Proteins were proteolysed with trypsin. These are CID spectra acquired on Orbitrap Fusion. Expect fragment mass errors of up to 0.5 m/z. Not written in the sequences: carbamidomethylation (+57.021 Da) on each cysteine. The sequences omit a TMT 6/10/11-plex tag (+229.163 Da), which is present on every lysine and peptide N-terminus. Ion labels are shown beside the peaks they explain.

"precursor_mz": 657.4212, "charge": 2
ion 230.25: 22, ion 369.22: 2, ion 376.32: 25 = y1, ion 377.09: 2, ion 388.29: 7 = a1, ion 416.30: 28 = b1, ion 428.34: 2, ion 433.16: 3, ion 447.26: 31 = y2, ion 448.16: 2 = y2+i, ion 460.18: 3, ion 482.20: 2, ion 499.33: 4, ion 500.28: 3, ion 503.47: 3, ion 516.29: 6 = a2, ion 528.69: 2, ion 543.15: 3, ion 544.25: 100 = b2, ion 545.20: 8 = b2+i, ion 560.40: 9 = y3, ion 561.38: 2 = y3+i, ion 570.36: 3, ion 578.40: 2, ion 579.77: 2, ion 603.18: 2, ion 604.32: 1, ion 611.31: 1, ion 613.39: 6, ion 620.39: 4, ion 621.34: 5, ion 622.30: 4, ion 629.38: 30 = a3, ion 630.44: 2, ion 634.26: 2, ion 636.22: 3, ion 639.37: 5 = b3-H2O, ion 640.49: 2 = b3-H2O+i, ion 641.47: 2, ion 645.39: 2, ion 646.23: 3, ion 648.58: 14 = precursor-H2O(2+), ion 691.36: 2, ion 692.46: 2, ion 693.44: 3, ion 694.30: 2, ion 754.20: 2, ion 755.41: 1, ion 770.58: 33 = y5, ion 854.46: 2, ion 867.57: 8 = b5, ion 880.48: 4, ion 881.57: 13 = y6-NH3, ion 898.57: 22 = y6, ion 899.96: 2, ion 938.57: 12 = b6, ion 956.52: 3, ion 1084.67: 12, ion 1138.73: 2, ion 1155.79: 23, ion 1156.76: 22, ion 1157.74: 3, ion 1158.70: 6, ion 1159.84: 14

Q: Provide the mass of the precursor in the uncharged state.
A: Multiplying (m/z − 1.00728) by 2 gives a neutral mass of 1312.828 Da.

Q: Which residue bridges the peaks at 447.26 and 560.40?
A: For a gap of 113.14, the match is leucine or isoleucine (L/I), with residue mass 113.08.

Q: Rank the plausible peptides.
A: {"WQLPLAK": "90%"}

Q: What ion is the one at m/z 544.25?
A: The signal at m/z 544.25 is annotated b2: the first 2 residues (WQ), charge 1+.

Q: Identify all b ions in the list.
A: b1, b2, b5 and b6.